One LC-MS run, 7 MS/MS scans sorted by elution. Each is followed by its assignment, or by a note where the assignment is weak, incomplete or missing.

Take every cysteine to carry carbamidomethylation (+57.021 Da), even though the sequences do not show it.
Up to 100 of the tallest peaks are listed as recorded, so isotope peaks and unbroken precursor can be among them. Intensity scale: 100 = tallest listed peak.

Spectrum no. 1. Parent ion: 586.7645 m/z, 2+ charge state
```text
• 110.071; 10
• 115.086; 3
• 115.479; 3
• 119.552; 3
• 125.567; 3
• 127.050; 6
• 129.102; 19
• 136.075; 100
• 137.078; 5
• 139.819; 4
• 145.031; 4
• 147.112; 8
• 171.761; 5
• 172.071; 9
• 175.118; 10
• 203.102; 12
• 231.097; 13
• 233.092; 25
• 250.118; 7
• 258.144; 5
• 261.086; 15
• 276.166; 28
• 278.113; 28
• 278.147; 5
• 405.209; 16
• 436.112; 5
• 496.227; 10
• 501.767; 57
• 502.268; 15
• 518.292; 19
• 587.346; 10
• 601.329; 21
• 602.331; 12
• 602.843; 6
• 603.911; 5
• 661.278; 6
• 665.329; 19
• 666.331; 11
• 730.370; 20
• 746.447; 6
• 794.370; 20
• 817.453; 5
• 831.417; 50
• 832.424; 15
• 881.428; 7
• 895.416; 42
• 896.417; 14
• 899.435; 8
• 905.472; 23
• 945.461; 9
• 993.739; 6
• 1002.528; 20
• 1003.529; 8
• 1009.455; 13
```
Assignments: y1 (175.118) | y2 (276.166) | y3 (405.209) | y4 (518.292) | y5 (665.329) | y6 (794.370) | y7 (895.416) | y8 (1009.455) | b2 (278.113) | y5-CH4SO (601.329) | y6-CH4SO (730.370) | y7-CH4SO (831.417) | y8-CH4SO (945.461) | y8-H2O++ (496.227) | b2-NH3 (261.086) | a2 (250.118) | TE-CO internal (203.102) | TE internal (231.097) | imm(Y) (136.075) | imm(Y) M+1 (137.078) | y5-CH4SO M+1 (602.331) | y5 M+1 (666.331) | y7-CH4SO M+1 (832.424) | y7 M+1 (896.417)
Shortlist: {"YNTEM[Oxidation]IETR": "99%"}
Modified residues: oxidation on M5; Mass error: -3.0 ppm; Bond coverage: 8 of 8; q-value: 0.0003; Species: Flavobacterium johnsoniae; Observed mass: 1171.514 Da

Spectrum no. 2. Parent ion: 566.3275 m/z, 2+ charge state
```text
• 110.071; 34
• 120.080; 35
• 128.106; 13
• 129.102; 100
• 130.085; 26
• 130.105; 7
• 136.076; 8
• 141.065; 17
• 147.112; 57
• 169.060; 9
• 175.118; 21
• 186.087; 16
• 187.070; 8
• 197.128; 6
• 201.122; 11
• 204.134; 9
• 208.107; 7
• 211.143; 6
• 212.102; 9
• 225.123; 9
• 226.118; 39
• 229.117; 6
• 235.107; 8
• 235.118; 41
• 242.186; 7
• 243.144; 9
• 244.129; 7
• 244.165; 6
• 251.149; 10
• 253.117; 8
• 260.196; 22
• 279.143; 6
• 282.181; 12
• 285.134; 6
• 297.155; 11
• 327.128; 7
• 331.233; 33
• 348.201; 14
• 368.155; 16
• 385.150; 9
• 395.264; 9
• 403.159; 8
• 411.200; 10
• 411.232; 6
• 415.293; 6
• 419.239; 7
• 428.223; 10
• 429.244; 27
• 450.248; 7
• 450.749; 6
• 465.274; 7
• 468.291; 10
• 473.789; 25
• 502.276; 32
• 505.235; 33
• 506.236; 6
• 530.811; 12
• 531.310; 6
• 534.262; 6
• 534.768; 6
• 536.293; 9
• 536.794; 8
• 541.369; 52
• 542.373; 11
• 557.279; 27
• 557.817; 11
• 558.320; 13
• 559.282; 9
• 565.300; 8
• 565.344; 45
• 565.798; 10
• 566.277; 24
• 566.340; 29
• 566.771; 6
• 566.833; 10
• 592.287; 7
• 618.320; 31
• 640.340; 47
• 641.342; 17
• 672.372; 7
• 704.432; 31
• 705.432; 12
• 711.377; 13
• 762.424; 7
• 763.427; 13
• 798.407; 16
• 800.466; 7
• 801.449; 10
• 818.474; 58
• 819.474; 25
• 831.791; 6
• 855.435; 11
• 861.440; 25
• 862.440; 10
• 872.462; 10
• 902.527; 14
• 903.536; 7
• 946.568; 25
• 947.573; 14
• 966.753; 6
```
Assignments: y1 (147.112) | y2 (260.196) | y3 (331.233) | y5 (541.369) | y6 (704.432) | y7 (818.474) | y8 (946.568) | y8++ (473.789) | y9++ (530.811) | b2 (186.087) | b4 (428.223) | b8 (872.462) | y1-H2O (129.102) | y1-NH3 (130.085) | y2-H2O (242.186) | y7-NH3 (801.449) | y8-NH3++ (465.274) | b2-NH3 (169.060) | b3-NH3 (297.155) | b4-NH3 (411.200) | b8-NH3 (855.435) | p-NH3++ (557.817) | PLA internal (282.181) | PLAL internal (395.264) | imm(Y) (136.076) | y1-H2O M+1 (130.105) | y9++ M+1 (531.310) | y5 M+1 (542.373) | p-NH3++ M+1 (558.320) | y6 M+1 (705.432) | y7 M+1 (819.474) | y8 M+1 (947.573)
Shortlist: {"ANKNYPLALK": "99%"}
Modified residues: none; Mass error: -3.8 ppm; Bond coverage: 8 of 9; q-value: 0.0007; Species: Flavobacterium johnsoniae; Observed mass: 1130.640 Da

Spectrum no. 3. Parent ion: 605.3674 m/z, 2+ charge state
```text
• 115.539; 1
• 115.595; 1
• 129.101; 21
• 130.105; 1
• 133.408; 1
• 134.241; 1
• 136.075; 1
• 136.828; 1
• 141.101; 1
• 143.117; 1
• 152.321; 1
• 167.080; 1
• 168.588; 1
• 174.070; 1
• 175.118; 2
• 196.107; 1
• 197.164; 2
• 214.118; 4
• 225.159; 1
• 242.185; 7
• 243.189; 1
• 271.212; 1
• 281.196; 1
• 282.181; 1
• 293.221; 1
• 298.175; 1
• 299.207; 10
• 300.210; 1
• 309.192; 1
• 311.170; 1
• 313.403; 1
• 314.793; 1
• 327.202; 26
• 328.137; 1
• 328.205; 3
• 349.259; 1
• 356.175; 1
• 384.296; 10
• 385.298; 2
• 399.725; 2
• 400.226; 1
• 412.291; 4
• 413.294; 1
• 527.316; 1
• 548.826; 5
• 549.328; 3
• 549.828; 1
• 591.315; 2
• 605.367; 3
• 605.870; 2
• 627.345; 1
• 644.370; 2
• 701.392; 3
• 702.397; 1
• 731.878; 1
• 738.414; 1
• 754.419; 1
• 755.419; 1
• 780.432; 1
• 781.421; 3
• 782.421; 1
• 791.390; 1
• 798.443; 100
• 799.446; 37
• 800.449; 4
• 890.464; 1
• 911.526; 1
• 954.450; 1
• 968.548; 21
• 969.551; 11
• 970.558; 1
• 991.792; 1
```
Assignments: y1 (175.118) | y6 (644.370) | y7 (701.392) | y8 (798.443) | y8++ (399.725) | y9 (911.526) | y10 (968.548) | y11++ (548.826) | b2 (242.185) | b3 (299.207) | b4 (412.291) | y6-NH3 (627.345) | y8-H2O (780.432) | y8-NH3 (781.421) | b2-NH3 (225.159) | b3-H2O (281.196) | b3-NH3 (282.181) | a3 (271.212) | a4 (384.296) | p++ (605.367) | b2 M+1 (243.189) | b3 M+1 (300.210) | a4 M+1 (385.298) | y8++ M+1 (400.226) | b4 M+1 (413.294) | y11++ M+1 (549.328) | y11++ M+2 (549.828) | p++ M+1 (605.870) | y7 M+1 (702.397) | y8-NH3 M+1 (782.421) | y8 M+1 (799.446) | y8 M+2 (800.449) | y10 M+1 (969.551) | y10 M+2 (970.558)
Shortlist: {"IKGIPGPTGTIR": "99%"}
Modified residues: none; Mass error: -3.2 ppm; Bond coverage: 7 of 11; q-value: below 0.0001; Species: Flavobacterium johnsoniae; Observed mass: 1208.720 Da

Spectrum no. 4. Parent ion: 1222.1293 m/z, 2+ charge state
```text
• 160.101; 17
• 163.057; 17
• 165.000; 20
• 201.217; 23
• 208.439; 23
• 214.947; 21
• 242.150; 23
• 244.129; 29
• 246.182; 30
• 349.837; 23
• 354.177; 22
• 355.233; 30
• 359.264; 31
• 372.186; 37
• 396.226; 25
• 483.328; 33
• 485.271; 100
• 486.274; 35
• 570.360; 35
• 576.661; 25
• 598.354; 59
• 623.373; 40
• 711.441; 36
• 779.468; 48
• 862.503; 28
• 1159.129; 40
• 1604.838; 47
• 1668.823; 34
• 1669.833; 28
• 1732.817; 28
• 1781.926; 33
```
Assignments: y2 (246.182) | y3 (359.264) | y5 (623.373) | y7 (779.468) | y16 (1732.817) | b2 (244.129) | b3 (372.186) | b4 (485.271) | b5 (598.354) | b6 (711.441) | y8-CH4SO (862.503) | y16-CH4SO (1668.823) | b3-H2O (354.177) | a5 (570.360) | QL internal (242.150) | QLI internal (355.233) | KQLI internal (483.328) | b4 M+1 (486.274) | y16-CH4SO M+1 (1669.833)
Shortlist: {"DKQLILGNGTM[Oxidation]QTTM[Oxidation]GVTYLVK": "90%"}
Modified residues: oxidation on M11 and oxidation on M15; Mass error: -2.4 ppm; Bond coverage: 9 of 21; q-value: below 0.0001; Species: Flavobacterium johnsoniae; Observed mass: 2442.244 Da

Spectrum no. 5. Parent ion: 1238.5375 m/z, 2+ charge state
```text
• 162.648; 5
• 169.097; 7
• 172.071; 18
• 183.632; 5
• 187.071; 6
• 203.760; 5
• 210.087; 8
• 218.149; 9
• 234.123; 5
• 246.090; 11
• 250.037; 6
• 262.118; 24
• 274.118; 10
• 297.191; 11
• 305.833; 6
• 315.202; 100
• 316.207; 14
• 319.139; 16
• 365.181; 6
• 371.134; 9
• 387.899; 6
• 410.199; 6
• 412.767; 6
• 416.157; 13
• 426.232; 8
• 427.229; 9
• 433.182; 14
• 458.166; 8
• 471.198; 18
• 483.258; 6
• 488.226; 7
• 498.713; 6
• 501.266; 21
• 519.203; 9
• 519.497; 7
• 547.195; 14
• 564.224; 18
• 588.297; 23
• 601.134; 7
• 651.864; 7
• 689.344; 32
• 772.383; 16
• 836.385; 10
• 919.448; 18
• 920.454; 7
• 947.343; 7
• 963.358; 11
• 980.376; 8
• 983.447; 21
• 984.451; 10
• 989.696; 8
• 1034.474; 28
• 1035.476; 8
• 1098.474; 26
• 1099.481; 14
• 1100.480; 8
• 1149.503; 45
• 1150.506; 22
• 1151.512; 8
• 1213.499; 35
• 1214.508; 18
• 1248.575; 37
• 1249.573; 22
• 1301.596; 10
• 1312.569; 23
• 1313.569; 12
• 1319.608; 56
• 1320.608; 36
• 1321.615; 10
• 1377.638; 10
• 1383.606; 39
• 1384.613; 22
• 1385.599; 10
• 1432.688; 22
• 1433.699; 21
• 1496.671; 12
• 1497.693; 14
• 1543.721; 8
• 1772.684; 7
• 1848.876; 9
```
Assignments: y2 (218.149) | y3 (315.202) | y5 (501.266) | y6 (588.297) | y7 (689.344) | y8 (836.385) | y9 (983.447) | y10 (1098.474) | y11 (1213.499) | y12 (1312.569) | y13 (1383.606) | b2 (172.071) | b3 (319.139) | b4 (433.182) | b5 (564.224) | y3-H2O (297.191) | y4-H2O (426.232) | y5-H2O (483.258) | y8-CH4SO (772.383) | y9-CH4SO (919.448) | y10-CH4SO (1034.474) | y11-CH4SO (1149.503) | y12-CH4SO (1248.575) | y13-CH4SO (1319.608) | y14-CH4SO (1432.688) | b4-NH3 (416.157) | b5-NH3 (547.195) | b9-NH3 (963.358) | PA internal (169.097) | GE internal (187.071) | NF-CO internal (234.123) | NM internal (246.090) | NF internal (262.118) | NQLA internal (427.229) | y3 M+1 (316.207) | y9-CH4SO M+1 (920.454) | y9 M+1 (984.451) | y10-CH4SO M+1 (1035.476) | y10 M+1 (1099.481) | y10 M+2 (1100.480) | y11-CH4SO M+1 (1150.506) | y11-CH4SO M+2 (1151.512) | y11 M+1 (1214.508) | y12-CH4SO M+1 (1249.573) | y12 M+1 (1313.569) | y13-CH4SO M+1 (1320.608) | y13-CH4SO M+2 (1321.615) | y13 M+1 (1384.613) | y14-CH4SO M+1 (1433.699)
Shortlist: {"GNFNMSSNQLAVDDFM[Oxidation]TSGEPAK": "99%"}
Modified residues: oxidation on M16; Mass error: -3.1 ppm; Bond coverage: 15 of 22; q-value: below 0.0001; Species: Flavobacterium johnsoniae; Observed mass: 2475.060 Da

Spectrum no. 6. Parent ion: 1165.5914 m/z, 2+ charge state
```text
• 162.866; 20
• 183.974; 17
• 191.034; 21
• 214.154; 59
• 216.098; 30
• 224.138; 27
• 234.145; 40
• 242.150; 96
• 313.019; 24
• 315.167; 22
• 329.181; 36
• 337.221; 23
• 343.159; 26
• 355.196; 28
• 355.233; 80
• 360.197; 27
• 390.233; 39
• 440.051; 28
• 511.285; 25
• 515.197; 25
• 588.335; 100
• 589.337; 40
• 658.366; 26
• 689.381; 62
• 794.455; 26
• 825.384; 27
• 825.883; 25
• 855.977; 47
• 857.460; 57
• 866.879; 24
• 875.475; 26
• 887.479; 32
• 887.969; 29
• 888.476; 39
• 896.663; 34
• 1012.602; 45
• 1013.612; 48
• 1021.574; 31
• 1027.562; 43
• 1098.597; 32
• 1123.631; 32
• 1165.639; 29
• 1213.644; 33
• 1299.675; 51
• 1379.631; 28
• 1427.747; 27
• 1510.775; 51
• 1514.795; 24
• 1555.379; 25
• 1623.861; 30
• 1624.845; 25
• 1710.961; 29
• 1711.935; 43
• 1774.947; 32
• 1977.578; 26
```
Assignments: y3 (360.197) | y6 (658.366) | y8 (857.460) | y10 (1027.562) | y11 (1098.597) | y13 (1299.675) | y14 (1427.747) | b2 (216.098) | b3 (329.181) | y15-CH4SO (1510.775) | y16-CH4SO (1623.861)
Shortlist: {"SQLNSLLM[Oxidation]QSNAGIAQANIQGR": "90%"}
Modified residues: oxidation on M8; Mass error: -5.4 ppm; Bond coverage: 9 of 21; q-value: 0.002; Species: Flavobacterium johnsoniae; Observed mass: 2329.168 Da
Apparently also in the isolation window: QLIISPPM[Oxidation]KYEPLITPTGVSK [z=2] - y2 (234.145) | b2 (242.150) | b3 (355.233) | y4 (390.233) | y6 (588.335) | y7 (689.381) | y10 (1012.602)

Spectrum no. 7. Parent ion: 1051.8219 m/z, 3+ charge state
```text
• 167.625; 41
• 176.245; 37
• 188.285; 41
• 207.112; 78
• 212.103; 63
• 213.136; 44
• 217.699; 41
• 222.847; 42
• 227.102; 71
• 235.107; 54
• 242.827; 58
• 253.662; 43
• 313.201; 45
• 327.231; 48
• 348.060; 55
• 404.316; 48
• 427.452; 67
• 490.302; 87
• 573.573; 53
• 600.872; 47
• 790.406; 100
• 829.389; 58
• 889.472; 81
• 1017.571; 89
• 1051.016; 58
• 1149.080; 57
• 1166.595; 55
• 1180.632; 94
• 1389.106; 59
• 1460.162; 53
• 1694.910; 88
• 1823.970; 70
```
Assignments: y7 (790.406) | y8 (889.472) | y9 (1017.571) | y10 (1180.632) | y15 (1694.910) | b2 (235.107) | a2 (207.112)
Shortlist: {"YAEEM[Oxidation]SMAAAQMESLNSLYKVQLESASR": "40%", "YAEEMSM[Oxidation]AAAQMESLNSLYKVQLESASR": "40%", "YAEEMSMAAAQM[Oxidation]ESLNSLYKVQLESASR": "15%"}
These differ only in where the modification sits.
Species: Flavobacterium johnsoniae; Observed mass: 3152.444 Da

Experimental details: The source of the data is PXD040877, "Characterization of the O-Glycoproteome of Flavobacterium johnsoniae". Sample origin: Flavobacterium johnsoniae UW101. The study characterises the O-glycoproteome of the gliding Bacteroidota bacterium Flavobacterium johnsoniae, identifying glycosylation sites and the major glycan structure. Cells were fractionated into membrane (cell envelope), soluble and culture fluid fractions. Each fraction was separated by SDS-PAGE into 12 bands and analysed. Conditions of this sample: strain: UW101; extract: SDS-PAGE gel bands, trypsin digest. Protein cleavage by trypsin. Acquired on Orbitrap Fusion Lumos.